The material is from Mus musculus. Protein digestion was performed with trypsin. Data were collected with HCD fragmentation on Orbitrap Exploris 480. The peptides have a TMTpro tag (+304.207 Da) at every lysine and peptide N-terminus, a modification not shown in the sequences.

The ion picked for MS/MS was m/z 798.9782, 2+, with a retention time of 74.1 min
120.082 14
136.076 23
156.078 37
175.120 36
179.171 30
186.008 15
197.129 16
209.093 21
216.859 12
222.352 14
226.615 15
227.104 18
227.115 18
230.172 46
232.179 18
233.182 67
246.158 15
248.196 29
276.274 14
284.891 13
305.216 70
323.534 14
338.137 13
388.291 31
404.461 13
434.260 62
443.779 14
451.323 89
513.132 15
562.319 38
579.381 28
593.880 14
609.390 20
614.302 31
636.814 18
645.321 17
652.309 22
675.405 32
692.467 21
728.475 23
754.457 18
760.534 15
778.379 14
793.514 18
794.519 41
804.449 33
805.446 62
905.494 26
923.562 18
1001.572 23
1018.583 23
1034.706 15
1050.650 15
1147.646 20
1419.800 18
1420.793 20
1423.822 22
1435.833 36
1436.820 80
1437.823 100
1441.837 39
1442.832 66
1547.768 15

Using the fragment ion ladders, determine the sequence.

The 2+ precursor ion, m/z 798.9782, has neutral mass 1595.942 Da.

The y series goes from the C-terminus, and its starting value is water plus a proton (19.018):
y1 451.323: +432.305 = K(+304.21)
y2 579.381: +128.058 = Q
y3 692.467: +113.086 = L/I
y4 793.514: +101.047 = T
The whole peptide (MH+) lies 803.44 above the last y ion, matching a gap, not read here

Here is the b series, read from the N-terminus and starting from a proton (1.007):
b1 434.260: +433.253 = E with the terminal +304.21
b2 562.319: +128.059 = Q
b3 675.405: +113.086 = L/I
b4 804.449: +129.044 = E
b5 905.494: +101.045 = T
b6 1018.583: +113.089 = L/I
What remains between the final b ion and the whole peptide (MH+, less water)? 560.36 = tentatively K(+304.21) + Q, order unknown

Record: peptide EQLETLQK, matched; mass 1595.938 Da, calculated. Telling L from I takes more than these masses.

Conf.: 0.99
Assignments:
- y1, 451.323
- cleaved tag, 305.216
- b1, 434.260
- b2, 562.319
- b4, 804.449
- b3, 675.405
- y2, 579.381
- b5, 905.494
- b6, 1018.583
- y3, 692.467
- y4, 793.514